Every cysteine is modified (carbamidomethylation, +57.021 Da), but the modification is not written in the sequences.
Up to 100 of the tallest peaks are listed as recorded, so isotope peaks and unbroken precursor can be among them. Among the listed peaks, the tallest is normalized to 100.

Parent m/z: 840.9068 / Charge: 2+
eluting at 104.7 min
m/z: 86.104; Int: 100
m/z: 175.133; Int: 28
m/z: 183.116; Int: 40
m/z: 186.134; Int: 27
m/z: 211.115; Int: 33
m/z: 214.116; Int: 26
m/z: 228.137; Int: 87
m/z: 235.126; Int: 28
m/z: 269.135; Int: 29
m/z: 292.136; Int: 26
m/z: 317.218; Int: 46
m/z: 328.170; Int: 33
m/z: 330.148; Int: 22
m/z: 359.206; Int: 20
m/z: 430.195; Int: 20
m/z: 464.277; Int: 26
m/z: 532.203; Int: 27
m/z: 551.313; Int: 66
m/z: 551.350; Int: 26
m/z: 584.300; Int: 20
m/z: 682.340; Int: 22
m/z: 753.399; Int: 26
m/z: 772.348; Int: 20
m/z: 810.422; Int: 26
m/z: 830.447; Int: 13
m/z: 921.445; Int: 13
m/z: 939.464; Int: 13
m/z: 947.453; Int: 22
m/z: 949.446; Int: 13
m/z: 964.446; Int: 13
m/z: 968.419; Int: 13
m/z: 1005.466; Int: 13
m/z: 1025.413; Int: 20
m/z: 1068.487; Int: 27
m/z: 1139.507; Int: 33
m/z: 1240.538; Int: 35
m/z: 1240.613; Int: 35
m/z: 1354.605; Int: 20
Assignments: 228.137 b2, 551.313 y5, 317.218 y3, 1240.613 y12, 1139.507 y11, 211.115 b2-NH3, 1068.487 y10, 214.116 int(NV), 464.277 y4, 753.399 y7, 810.422 y8, 682.340 y6, 1354.605 y13, 921.445 y9-H2O, 939.464 y9
ID: LNVNTAEEGAMSFGIK - 0.99
Modifications: none
Calculated monoisotopic mass: 1679.8189 Da
Bonds covered: 12 of 15
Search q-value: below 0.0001
Observed mass: 1679.799 Da

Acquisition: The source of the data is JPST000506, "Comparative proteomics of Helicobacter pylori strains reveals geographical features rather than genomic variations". The sample: organism: Helicobacter pylori. Digestion was done with trypsin.